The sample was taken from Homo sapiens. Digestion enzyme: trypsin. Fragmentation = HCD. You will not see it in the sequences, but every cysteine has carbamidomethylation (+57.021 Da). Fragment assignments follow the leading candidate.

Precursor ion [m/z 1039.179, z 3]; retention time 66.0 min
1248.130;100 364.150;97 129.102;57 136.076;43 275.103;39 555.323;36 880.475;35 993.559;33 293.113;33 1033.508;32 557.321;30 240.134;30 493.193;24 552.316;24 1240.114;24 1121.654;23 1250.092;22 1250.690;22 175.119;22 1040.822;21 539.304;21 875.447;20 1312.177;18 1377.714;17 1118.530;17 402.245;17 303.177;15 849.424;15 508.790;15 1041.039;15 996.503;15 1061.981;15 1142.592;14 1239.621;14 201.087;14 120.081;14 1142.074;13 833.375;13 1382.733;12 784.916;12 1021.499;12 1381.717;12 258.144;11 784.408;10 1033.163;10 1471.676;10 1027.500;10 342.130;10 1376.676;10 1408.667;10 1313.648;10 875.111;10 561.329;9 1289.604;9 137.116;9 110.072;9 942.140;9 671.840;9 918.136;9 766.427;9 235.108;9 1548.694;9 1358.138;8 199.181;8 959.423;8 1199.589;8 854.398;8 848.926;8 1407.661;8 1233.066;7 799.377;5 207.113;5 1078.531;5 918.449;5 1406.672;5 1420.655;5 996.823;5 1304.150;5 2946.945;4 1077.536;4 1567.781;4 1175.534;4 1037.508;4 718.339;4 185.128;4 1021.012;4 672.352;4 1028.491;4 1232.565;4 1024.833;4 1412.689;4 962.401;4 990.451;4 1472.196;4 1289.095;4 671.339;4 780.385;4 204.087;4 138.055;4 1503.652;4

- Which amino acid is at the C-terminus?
  It is arginine (R).

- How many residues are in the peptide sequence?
  The peptide is 25 residues long.

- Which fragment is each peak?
  1248.130 [y20^2+], 364.150 [b3], 136.076 [imm Y], 275.103 [b2-H2O], 880.475 [y7], 993.559 [y8], 293.113 [b2], 1033.508 [parent-NH3^3+], 240.134 [int. EK-H2O], 493.193 [b4], 1240.114 [y20-NH3^2+ isotope], 1121.654 [y9], 1250.690 [y10], 175.119 [y1], 539.304 [y4], 1312.177 [y21^2+], 1118.530 [b18^2+], 402.245 [y3], 303.177 [y2], 849.424 [y13^2+ isotope], 1061.981 [b17^2+], 1239.621 [y20-NH3^2+], 201.087 [int. AE], 1142.074 [y18^2+], 833.375 [b7], 784.916 [y12^2+ isotope], 1381.717 [y11], 258.144 [int. EK], 784.408 [y12^2+], 1033.163 [parent-H2O^3+], 342.130 [int. PDE], 1376.676 [y22^2+], 561.329 [y9^2+], 1289.604 [b21^2+ isotope], 110.072 [imm H], 766.427 [y6], 235.108 [int. YA], 1548.694 [b13], 1199.589 [y19^2+], 848.926 [y13^2+], 1233.066 [b20^2+ isotope], 207.113 [int. YA-CO], 1175.534 [b19^2+], 718.339 [b6], 1021.012 [y16^2+], 1232.565 [b20^2+], 962.401 [b8], 1289.095 [b21^2+]

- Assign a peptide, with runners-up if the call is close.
    [Acetyl]-SYAEKPDEITKDEWMEKLNNLHVQR (prob. 99%)